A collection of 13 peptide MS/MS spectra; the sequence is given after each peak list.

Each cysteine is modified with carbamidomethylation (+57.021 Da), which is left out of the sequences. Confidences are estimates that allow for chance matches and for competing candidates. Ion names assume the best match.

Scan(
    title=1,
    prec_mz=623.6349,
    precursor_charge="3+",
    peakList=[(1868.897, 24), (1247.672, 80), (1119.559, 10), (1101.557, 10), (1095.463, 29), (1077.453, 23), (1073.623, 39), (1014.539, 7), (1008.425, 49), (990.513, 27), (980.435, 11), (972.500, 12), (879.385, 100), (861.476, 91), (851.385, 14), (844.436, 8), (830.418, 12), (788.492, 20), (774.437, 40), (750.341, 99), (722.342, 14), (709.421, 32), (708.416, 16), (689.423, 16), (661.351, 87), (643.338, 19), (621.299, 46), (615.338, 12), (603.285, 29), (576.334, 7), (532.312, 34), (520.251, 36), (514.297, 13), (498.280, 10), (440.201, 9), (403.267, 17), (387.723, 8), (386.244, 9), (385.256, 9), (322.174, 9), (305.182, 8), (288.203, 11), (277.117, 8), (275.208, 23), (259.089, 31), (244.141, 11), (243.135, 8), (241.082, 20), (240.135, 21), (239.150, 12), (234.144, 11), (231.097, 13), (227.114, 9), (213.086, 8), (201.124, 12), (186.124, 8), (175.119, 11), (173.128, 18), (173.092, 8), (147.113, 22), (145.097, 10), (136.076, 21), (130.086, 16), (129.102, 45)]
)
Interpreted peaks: 147.113 = y1 +K, 234.144 = y2 +S, 305.182 = y3 +A, 661.351 = y7, 774.437 = y8 +I, 387.723 = y8++, 990.513 = y10 +SE, 259.089 = b2 +EE, 879.385 = b8, 1095.463 = b10 +SE, 129.102 = y1-H2O, 130.086 = y1-NH3, 643.338 = y7-H2O, 322.174 = y7-H2O++, 972.500 = y10-H2O, 241.082 = b2-H2O, 1077.453 = b10-H2O, 231.097 = a2, 851.385 = a8
Possible peptides: {"EETLGTTM[Oxidation]SEIASPTASK": 0.90}
Molecular formula: C76H129N19O33S; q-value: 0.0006; Stretches of unproven order: T3-M8, S9-E10, A12-T15

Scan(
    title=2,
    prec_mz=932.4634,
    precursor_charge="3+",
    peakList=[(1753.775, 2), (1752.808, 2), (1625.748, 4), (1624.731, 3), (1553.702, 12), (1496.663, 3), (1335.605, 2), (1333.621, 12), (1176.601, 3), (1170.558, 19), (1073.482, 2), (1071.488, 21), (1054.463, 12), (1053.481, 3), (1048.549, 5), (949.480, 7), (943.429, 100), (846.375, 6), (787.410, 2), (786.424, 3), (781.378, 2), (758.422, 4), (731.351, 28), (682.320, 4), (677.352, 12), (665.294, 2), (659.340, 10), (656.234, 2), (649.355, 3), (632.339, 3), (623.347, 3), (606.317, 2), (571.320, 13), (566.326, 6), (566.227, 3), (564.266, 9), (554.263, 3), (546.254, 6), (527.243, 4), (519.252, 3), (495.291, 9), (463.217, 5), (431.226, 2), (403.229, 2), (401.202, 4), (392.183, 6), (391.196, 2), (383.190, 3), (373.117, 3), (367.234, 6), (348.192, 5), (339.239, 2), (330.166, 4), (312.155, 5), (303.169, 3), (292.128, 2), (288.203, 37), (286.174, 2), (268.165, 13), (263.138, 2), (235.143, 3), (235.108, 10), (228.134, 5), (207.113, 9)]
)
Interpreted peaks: 288.203 = y2 +LR, 403.229 = y3 +D, 571.320 = y5 +PA, 731.351 = y6 +C, 846.375 = y7 +D, 943.429 = y8 +P, 1071.488 = y9 +Q, 1170.558 = y10 +V, 1333.621 = y11 +Y, 1553.702 = y13 +GY, 1624.731 = y14 +A, 1752.808 = y15 +Q, 235.108 = b2 +AY, 348.192 = b3 +L, 463.217 = b4 +D, 564.266 = b5 +T, 677.352 = b6 +L, 1053.481 = y9-H2O, 1054.463 = y9-NH3, 527.243 = y9-H2O++, 546.254 = b5-H2O, 659.340 = b6-H2O, 207.113 = a2, 649.355 = a6, 228.134 = internal-VQ, 235.143 = internal-YV-CO, 263.138 = internal-YV, 268.165 = internal-PAV, 292.128 = internal-AGY, 312.155 = internal-LDT-H2O, 330.166 = internal-LDT, 367.234 = internal-PAVV, 373.117 = internal-PDC, 391.196 = internal-YVQ, 392.183 = internal-YLD, 495.291 = internal-PAVVQ, 554.263 = internal-YYVQ, 566.326 = internal-PAVVQA, 656.234 = internal-PDCPAD
Possible peptides: {"AYLDTLPAVVQAGYYVQPDCPADLR": 0.99}
Molecular formula: C126H191N31O39S; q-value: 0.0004; Stretches of unproven order: A1-Y2, P7-V10, G13-Y14, P21-A22, L24-R25

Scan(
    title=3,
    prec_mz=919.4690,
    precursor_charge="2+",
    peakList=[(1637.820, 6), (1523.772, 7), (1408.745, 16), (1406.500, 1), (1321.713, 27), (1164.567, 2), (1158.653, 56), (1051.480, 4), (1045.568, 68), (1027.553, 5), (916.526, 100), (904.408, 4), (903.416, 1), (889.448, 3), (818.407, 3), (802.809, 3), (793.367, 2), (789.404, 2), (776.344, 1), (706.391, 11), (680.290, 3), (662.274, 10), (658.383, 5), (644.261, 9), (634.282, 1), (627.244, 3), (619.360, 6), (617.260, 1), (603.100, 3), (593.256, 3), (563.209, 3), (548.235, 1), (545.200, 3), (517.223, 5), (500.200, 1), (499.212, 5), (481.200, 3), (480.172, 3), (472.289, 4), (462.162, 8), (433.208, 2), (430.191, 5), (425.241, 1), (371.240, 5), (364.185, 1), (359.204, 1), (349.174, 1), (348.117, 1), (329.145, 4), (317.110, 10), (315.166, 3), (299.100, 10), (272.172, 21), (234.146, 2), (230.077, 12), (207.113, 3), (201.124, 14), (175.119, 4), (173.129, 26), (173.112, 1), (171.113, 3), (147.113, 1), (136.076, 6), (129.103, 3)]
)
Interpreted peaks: 175.119 = y1 +R, 272.172 = y2 +P, 371.240 = y3 +V, 472.289 = y4 +T, 619.360 = y5 +F, 706.391 = y6 +S, 916.526 = y8 +PI, 1045.568 = y9 +E, 1158.653 = y10 +I, 1321.713 = y11 +Y, 1408.745 = y12 +S, 1523.772 = y13 +D, 1637.820 = y14 +N, 201.124 = b2 +TV, 315.166 = b3 +N, 430.191 = b4 +D, 517.223 = b5 +S, 680.290 = b6 +Y, 793.367 = b7 +I, 1027.553 = y9-H2O, 499.212 = b5-H2O, 500.200 = b5-NH3, 662.274 = b6-H2O, 776.344 = b7-NH3, 904.408 = b8-H2O, 173.129 = a2, 230.077 = internal-ND, 299.100 = internal-NDS-H2O, 317.110 = internal-NDS, 329.145 = internal-VND, 364.185 = internal-SYI, 480.172 = internal-NDSY, 136.076 = imm(Y)
Possible peptides: {"TVNDSYIEPISFTVPR": 0.99}
Molecular formula: C83H128N20O27; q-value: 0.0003; Stretches of unproven order: T1-V2, P9-I10

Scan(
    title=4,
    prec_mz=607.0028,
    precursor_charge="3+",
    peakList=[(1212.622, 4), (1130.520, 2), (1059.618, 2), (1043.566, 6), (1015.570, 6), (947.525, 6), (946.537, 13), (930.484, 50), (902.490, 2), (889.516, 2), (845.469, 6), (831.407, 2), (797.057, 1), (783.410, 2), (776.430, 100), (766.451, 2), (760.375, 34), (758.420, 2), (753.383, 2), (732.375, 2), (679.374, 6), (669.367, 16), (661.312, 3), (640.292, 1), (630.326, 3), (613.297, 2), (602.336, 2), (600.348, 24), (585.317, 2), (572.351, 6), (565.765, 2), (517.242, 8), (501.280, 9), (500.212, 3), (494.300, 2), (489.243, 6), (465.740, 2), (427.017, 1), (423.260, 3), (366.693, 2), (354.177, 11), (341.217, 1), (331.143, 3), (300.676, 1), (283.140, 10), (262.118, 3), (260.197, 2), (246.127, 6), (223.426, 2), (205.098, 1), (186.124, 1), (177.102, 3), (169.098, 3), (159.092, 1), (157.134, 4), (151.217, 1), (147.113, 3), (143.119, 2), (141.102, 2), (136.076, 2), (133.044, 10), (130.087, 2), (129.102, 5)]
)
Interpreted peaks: 147.113 = y1 +K, 260.197 = y2 +L, 423.260 = y3 +Y, 494.300 = y4 +A, 679.374 = y6 +AN, 776.430 = y7 +P, 889.516 = y8 +L, 946.537 = y9 +G, 1059.618 = y10 +I, 501.280 = b5, 600.348 = b6 +V, 300.676 = b6++, 760.375 = b7 +C, 930.484 = b9 +IG, 465.740 = b9++, 1043.566 = b10 +L, 129.102 = y1-H2O, 130.087 = y1-NH3, 572.351 = a6, 902.490 = a9, 1015.570 = a10, 141.102 = internal-PA-CO, 169.098 = internal-PA, 283.140 = internal-PAN, 331.143 = internal-CIG, 354.177 = internal-PANA, 517.242 = internal-PANAY, 630.326 = internal-PANAYL, 133.044 = imm(C(cam)), 136.076 = imm(Y)
Possible peptides: {"SRGTVVCIGLPANAYLK": 0.99}
Molecular formula: C80H135N23O23S; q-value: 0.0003; Stretches of unproven order: S1-V5, A12-N13

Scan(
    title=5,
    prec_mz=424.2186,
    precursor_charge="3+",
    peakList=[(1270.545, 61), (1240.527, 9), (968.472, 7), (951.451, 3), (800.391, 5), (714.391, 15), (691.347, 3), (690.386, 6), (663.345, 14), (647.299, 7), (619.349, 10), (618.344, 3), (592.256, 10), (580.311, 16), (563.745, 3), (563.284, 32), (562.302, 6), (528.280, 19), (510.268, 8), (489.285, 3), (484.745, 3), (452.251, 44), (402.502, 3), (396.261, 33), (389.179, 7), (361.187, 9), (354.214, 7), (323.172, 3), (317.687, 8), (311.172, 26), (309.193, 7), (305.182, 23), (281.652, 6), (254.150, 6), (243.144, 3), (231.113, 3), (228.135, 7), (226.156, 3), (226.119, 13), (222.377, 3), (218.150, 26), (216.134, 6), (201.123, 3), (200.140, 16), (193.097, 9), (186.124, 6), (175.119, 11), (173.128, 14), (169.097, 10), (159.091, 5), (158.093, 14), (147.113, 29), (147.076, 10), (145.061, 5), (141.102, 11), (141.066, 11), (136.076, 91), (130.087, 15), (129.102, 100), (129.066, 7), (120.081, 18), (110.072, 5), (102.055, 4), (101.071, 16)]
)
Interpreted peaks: 147.113 = y1 +K, 218.150 = y2 +A, 305.182 = y3 +S, 452.251 = y4 +F, 580.311 = y5 +Q, 800.391 = y7 +GY, 968.472 = y9 +PA, 484.745 = y9++, 528.280 = b6, 691.347 = b7 +Y, 129.102 = y1-H2O, 130.087 = y1-NH3, 200.140 = y2-H2O, 201.123 = y2-NH3, 562.302 = y5-H2O, 563.284 = y5-NH3, 281.652 = y5-H2O++, 951.451 = y9-NH3, 510.268 = b6-H2O, 147.076 = a2, 663.345 = a7, 129.066 = internal-AG, 141.102 = internal-PA-CO, 169.097 = internal-PA, 216.134 = internal-SK, 226.119 = internal-PAG, 226.156 = internal-KP, 354.214 = internal-KPAG, 389.179 = internal-PAGY, 101.071 = imm(Q), 120.081 = imm(F), 136.076 = imm(Y)
Possible peptides: {"SSKPAGYQFSAK": 0.99}
Molecular formula: C57H87N15O18; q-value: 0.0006; Stretches of unproven order: S1-K3, P4-A5

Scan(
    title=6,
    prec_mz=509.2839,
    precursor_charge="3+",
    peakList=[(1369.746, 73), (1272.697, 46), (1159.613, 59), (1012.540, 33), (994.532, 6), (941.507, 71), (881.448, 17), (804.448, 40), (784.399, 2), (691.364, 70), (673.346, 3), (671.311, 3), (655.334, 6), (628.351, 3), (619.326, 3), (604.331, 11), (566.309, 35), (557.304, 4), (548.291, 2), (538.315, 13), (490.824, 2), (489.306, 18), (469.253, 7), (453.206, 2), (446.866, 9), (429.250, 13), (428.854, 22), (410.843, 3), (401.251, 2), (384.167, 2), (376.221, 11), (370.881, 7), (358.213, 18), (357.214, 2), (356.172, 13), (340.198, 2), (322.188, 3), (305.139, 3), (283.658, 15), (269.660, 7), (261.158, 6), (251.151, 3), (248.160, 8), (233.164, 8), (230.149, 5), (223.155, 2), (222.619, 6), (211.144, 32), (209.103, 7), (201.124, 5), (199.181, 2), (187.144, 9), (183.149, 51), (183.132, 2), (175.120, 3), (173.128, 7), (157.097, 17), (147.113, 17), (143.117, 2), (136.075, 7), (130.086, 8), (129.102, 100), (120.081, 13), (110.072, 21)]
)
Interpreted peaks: 147.113 = y1 +K, 248.160 = y2 +T, 376.221 = y4 +AG, 489.306 = y5 +L, 604.331 = y6 +D, 691.364 = y7 +S, 804.448 = y8 +I, 941.507 = y9 +H, 1012.540 = y10 +A, 1159.613 = y11 +F, 1272.697 = y12 +L, 1369.746 = y13 +P, 157.097 = b2 +GV, 130.086 = y1-NH3, 230.149 = y2-H2O, 358.213 = y4-H2O, 673.346 = y7-H2O, 994.532 = y10-H2O, 129.102 = a2, 173.128 = internal-IS-CO, 183.149 = internal-PL-CO, 201.124 = internal-IS, 209.103 = internal-AH, 211.144 = internal-PL, 223.155 = internal-HI-CO, 233.164 = internal-LF-CO, 251.151 = internal-HI, 261.158 = internal-LF, 322.188 = internal-AHI, 356.172 = internal-FAH, 429.250 = internal-PLFA, 469.253 = internal-LFAH, 566.309 = internal-PLFAH, 110.072 = imm(H), 120.081 = imm(F)
Possible peptides: {"GVPLFAHISDLAGTK": 0.99}
Molecular formula: C70H112N18O20; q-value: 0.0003; Stretches of unproven order: G1-V2, A12-G13

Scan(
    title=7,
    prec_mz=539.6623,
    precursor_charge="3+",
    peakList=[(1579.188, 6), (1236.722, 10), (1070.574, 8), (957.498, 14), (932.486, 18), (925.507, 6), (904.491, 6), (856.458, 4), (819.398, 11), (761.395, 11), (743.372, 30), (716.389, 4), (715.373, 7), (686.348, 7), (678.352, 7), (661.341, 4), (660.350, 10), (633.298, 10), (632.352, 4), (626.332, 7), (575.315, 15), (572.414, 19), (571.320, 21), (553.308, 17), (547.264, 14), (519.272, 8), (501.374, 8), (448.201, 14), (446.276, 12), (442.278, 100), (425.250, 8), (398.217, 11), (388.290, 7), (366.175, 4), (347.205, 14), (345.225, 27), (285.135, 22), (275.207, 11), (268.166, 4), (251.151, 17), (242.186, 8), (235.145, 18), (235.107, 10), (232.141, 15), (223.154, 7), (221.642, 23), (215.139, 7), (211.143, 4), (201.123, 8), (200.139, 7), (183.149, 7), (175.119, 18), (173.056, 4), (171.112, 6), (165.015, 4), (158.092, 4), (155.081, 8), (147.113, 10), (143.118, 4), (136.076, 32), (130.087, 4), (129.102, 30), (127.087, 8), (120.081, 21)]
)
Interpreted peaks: 147.113 = y1 +K, 275.207 = y2 +K, 388.290 = y3 +L, 501.374 = y4 +I, 572.414 = y5 +A, 1236.722 = y11, 155.081 = b2 +GP, 268.166 = b3 +L, 819.398 = b8, 932.486 = b9 +L, 129.102 = y1-H2O, 130.087 = y1-NH3, 127.087 = a2, 904.491 = a9
Possible peptides: {"GPLIHEGDLLAILKK": 0.90}
Molecular formula: C75H129N19O20; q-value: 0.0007; Stretches of unproven order: G1-P2, H5-D8

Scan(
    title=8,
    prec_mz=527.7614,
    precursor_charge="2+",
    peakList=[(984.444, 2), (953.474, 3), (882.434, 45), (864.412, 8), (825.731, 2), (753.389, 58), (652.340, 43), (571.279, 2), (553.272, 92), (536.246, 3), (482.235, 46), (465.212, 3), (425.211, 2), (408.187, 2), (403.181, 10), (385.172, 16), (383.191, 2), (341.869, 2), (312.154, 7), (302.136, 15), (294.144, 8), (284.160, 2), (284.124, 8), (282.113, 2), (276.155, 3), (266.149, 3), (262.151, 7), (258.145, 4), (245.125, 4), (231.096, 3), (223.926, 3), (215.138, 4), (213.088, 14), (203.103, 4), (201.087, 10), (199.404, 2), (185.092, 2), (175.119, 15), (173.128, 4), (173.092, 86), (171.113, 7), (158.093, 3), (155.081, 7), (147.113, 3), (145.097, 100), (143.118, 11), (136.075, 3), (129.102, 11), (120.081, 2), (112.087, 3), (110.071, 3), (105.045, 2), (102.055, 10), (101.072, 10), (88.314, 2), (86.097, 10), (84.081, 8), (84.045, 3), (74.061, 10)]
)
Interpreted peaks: 175.119 = y1 +R, 262.151 = y2 +S, 425.211 = y3 +Y, 482.235 = y4 +G, 553.272 = y5 +A, 652.340 = y6 +V, 753.389 = y7 +T, 882.434 = y8 +E, 953.474 = y9 +A, 173.092 = b2 +TA, 302.136 = b3 +E, 403.181 = b4 +T, 158.093 = y1-NH3, 245.125 = y2-NH3, 408.187 = y3-NH3, 465.212 = y4-NH3, 536.246 = y5-NH3, 864.412 = y8-H2O, 155.081 = b2-H2O, 284.124 = b3-H2O, 385.172 = b4-H2O, 74.061 = a1, 145.097 = a2, 143.118 = internal-VA-CO, 171.113 = internal-VA, 201.087 = internal-AE, 203.103 = internal-ET-CO, 213.088 = internal-ET-H2O, 231.096 = internal-ET, 84.045 = imm(E-H2O), 102.055 = imm(E), 112.087 = imm(R-NH3), 136.075 = imm(Y)
Possible peptides: {"TAETVAGYSR": 0.99}
Molecular formula: C44H71N13O17; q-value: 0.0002; Stretches of unproven order: none

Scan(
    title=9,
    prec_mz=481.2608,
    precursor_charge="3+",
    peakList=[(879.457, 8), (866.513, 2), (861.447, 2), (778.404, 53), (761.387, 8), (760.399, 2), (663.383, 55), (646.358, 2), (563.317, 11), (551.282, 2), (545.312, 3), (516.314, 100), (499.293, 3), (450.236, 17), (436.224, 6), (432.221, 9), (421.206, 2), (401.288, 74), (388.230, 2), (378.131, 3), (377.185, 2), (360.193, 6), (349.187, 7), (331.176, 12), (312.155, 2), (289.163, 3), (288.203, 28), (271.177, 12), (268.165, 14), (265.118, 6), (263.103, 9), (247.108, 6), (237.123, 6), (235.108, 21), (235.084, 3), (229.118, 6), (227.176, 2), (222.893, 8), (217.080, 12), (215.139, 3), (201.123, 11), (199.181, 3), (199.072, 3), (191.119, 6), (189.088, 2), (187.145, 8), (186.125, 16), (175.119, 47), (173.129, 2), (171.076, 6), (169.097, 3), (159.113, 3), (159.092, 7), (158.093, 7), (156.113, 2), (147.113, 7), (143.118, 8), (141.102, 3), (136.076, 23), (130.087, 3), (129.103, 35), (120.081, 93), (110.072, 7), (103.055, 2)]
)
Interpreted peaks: 175.119 = y1 +R, 288.203 = y2 +L, 401.288 = y3 +L, 516.314 = y4 +D, 663.383 = y5 +F, 778.404 = y6 +D, 879.457 = y7 +T, 186.125 = b2 +GK, 349.187 = b3 +Y, 450.236 = b4 +T, 563.317 = b5 +L, 158.093 = y1-NH3, 271.177 = y2-NH3, 499.293 = y4-NH3, 760.399 = y6-H2O, 861.447 = y7-H2O, 169.097 = b2-NH3, 331.176 = b3-H2O, 432.221 = b4-H2O, 545.312 = b5-H2O, 646.358 = b6-H2O, 761.387 = b7-H2O, 187.145 = internal-TL-CO, 189.088 = internal-TD-CO, 199.072 = internal-TD-H2O, 199.181 = internal-LL-CO, 201.123 = internal-DL-CO, 215.139 = internal-TL, 217.080 = internal-TD, 227.176 = internal-LL, 229.118 = internal-DL, 235.108 = internal-DF-CO, 237.123 = internal-YT-CO, 247.108 = internal-YT-H2O, 263.103 = internal-DF, 265.118 = internal-YT, 378.131 = internal-DFD, 120.081 = imm(F), 136.076 = imm(Y)
Possible peptides: {"GKYTLTDFDLLR": 0.99}
Molecular formula: C66H104N16O20; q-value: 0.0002; Stretches of unproven order: G1-K2

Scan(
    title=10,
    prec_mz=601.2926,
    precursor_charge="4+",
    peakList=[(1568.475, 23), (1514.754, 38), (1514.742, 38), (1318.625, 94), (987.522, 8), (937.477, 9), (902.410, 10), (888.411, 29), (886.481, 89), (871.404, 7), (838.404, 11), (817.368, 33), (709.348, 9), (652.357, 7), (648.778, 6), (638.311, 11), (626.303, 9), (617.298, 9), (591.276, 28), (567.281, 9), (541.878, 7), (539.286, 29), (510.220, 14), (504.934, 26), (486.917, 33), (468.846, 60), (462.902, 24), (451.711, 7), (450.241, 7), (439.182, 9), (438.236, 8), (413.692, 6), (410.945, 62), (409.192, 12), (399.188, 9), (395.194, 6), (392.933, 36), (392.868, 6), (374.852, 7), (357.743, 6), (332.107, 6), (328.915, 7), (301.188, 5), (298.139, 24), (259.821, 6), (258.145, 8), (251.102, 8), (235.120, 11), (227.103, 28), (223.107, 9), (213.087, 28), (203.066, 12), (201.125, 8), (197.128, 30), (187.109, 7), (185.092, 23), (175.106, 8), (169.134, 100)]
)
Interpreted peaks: 438.236 = y3 +YQK, 539.286 = y4 +T, 652.357 = y5 +L, 886.481 = y7 +PH, 987.522 = y8 +T, 1318.625 = y11 +SDE, 709.348 = y12++ +V, 1514.754 = y13 +P, 251.102 = b2 +YS, 591.276 = b5 +KPD, 817.368 = b7 +PE, 409.192 = b7++, 888.411 = b8 +A, 258.145 = y2-NH3, 223.107 = a2, 298.139 = internal-PEA, 332.107 = internal-SDE, 395.194 = internal-PEAP, 399.188 = internal-PVSD, 439.182 = internal-PDPE, 510.220 = internal-PDPEA
Possible peptides: {"YSKPDPEAPVSDETPHLTYQK": 0.99}
Molecular formula: C107H160N26O37; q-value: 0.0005; Stretches of unproven order: Y1-S2, K3-D5, P6-E7, S11-E13, P15-H16, Y19-K21

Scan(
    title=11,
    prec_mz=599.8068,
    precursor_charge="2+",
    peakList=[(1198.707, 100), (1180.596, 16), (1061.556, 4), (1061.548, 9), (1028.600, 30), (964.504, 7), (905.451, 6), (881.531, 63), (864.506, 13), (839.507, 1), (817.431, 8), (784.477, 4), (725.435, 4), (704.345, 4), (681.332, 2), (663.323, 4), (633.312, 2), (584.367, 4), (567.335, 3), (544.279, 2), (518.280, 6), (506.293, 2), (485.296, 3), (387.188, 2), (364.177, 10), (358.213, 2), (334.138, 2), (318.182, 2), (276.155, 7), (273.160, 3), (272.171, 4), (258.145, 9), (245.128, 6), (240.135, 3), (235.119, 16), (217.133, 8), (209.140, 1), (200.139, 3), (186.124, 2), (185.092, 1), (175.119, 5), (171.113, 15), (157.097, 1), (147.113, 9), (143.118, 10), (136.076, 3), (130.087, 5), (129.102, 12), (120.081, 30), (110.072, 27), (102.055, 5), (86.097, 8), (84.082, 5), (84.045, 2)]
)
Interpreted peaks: 147.113 = y1 +K, 276.155 = y2 +E, 518.280 = y4 +LE, 633.312 = y5 +D, 704.345 = y6 +A, 817.431 = y7 +L, 964.504 = y8 +F, 1061.548 = y9 +P, 235.119 = b2 +HP, 681.332 = b6, 129.102 = y1-H2O, 130.087 = y1-NH3, 258.145 = y2-H2O, 387.188 = y3-H2O, 364.177 = b3-H2O, 663.323 = b6-H2O, 905.451 = b8-H2O, 358.213 = internal-PFL, 544.279 = internal-PFLAD, 84.045 = imm(E-H2O), 84.082 = imm(K-NH3), 86.097 = imm(L/I), 102.055 = imm(E), 110.072 = imm(H), 120.081 = imm(F)
Possible peptides: {"HPFLADLEEK": 0.99}
Molecular formula: C55H83N13O17; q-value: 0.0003; Stretches of unproven order: L7-E8

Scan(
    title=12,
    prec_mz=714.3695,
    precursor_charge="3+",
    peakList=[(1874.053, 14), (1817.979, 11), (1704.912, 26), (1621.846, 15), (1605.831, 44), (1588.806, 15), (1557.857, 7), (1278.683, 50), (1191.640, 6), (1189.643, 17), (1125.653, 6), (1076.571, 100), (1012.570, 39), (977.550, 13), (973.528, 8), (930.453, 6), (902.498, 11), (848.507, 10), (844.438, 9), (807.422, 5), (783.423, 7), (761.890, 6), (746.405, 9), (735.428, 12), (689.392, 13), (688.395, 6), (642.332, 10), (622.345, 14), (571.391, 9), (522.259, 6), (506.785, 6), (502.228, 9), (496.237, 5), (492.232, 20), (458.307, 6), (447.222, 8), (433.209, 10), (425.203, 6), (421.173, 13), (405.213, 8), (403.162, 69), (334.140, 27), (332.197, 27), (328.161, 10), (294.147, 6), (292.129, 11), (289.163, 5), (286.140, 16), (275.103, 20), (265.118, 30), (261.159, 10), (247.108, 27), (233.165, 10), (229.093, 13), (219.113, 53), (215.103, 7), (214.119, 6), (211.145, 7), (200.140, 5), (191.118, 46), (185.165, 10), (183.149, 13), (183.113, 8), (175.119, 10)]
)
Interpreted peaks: 294.147 = y2 +M[Oxidation]K, 522.259 = y4 +EV, 1076.571 = y9, 1189.643 = y10 +L, 761.890 = y13++ +DAF, 1621.846 = y14 +V, 421.173 = b3 +EYQ, 1012.570 = y9-CH4SO, 1125.653 = y10-CH4SO, 1557.857 = y14-CH4SO, 275.103 = b2-H2O, 403.162 = b3-H2O, 502.228 = b4-H2O, 265.118 = a2, 286.140 = internal-VDA, 332.197 = internal-AFL, 334.140 = internal-DAF, 433.209 = internal-VDAF, 447.222 = internal-DAFL
Possible peptides: {"EYQVVDAFLPTLKDEVM[Oxidation]K": 0.90}
Molecular formula: C97H153N21O31S; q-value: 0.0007; Stretches of unproven order: E1-Q3, D6-F8, P10-D14, E15-V16, M17-K18

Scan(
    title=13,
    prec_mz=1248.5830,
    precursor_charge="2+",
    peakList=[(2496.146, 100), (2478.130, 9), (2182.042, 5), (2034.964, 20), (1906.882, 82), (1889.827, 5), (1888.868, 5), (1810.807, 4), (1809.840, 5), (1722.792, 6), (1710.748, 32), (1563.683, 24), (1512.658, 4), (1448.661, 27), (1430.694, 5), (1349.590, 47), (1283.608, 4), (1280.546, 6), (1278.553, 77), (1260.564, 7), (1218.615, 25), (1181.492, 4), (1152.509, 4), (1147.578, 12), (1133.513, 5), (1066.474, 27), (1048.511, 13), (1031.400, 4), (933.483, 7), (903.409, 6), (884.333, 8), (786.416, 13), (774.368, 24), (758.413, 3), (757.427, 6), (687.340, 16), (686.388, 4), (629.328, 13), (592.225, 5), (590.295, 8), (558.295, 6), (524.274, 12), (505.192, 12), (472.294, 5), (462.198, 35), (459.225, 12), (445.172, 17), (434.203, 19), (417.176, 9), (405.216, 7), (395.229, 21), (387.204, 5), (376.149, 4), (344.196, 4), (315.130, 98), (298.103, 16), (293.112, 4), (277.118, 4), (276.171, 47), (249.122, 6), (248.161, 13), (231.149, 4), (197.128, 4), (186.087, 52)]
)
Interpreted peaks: 248.161 = y2 +TK, 395.229 = y3 +F, 524.274 = y4 +E, 774.368 = y6 +SY, 903.409 = y7 +E, 1066.474 = y8 +Y, 1181.492 = y9 +D, 1278.553 = y10 +P, 1349.590 = y11 +A, 1448.661 = y12 +V, 1563.683 = y13 +D, 1710.748 = y14 +F, 1906.882 = y16 +PV, 2034.964 = y17 +K, 2182.042 = y18 +F, 186.087 = b2 +GQ, 315.130 = b3 +E, 462.198 = b4 +F, 590.295 = b5 +K, 687.340 = b6 +P, 786.416 = b7 +V, 933.483 = b8 +F, 1048.511 = b9 +D, 1147.578 = b10 +V, 1218.615 = b11 +A, 1430.694 = b13 +PD, 1722.792 = b15 +YE, 1809.840 = b16 +S, 1888.868 = y16-H2O, 298.103 = b3-NH3, 445.172 = b4-NH3, 434.203 = a4, 2496.146 = p, 197.128 = internal-PV, 249.122 = internal-FT, 276.171 = internal-FK, 277.118 = internal-EF, 293.112 = internal-YE, 344.196 = internal-PVF, 376.149 = internal-PDY, 387.204 = internal-EFK-H2O, 405.216 = internal-EFK, 459.225 = internal-PVFD, 472.294 = internal-FKPV, 505.192 = internal-PDYE, 558.295 = internal-PVFDV, 592.225 = internal-PDYES, 629.328 = internal-PVFDVA
Possible peptides: {"GQEFKPVFDVAPDYESYEFTK": 0.99}
Molecular formula: C117H162N24O37; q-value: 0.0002; Stretches of unproven order: G1-Q2, T20-K21

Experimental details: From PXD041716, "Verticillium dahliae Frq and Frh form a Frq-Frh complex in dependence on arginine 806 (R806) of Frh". This one is from Verticillium dahliae JR2. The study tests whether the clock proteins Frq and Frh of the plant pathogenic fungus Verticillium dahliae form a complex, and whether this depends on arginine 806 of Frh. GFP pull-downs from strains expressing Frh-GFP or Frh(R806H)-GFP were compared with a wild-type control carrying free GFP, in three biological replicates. Digestion protease: trypsin. The peptides were measured on Q Exactive HF. Fragment peaks have been charge-reduced to 1+ wherever their charge could be determined.